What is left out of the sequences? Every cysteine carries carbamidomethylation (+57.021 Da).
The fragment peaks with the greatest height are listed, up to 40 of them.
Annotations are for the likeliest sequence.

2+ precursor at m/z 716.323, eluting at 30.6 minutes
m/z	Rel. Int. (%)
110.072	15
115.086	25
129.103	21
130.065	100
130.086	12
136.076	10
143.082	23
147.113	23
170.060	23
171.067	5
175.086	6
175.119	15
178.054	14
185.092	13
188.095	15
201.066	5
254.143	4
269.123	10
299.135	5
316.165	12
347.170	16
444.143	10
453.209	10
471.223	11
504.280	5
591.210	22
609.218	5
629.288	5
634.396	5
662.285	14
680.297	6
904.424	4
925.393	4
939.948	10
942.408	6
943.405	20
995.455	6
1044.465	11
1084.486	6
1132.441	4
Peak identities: 115.09 a2, 129.10 y1-H2O, 130.09 y1-NH3, 136.08 immonium Y, 143.08 b2, 147.11 y1, 269.12 b4-H2O, 347.17 y2-H2O, 471.22 b6-H2O, 629.29 b8-H2O, 925.39 y7-H2O, 943.41 y7, 1044.47 y8
Plausible peptides:
1. AASGTTGTYQEW(diox)K - 35%
Measured neutral mass: 1430.631 Da

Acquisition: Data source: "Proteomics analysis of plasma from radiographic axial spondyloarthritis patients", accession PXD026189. Species: Homo sapiens. Sample conditions: material: depleted plasma; treatment: adalimumab; clinical group: axial spondyloarthritis, non-responder. Digestion of the proteins employed trypsin. Recorded on Q Exactive HF.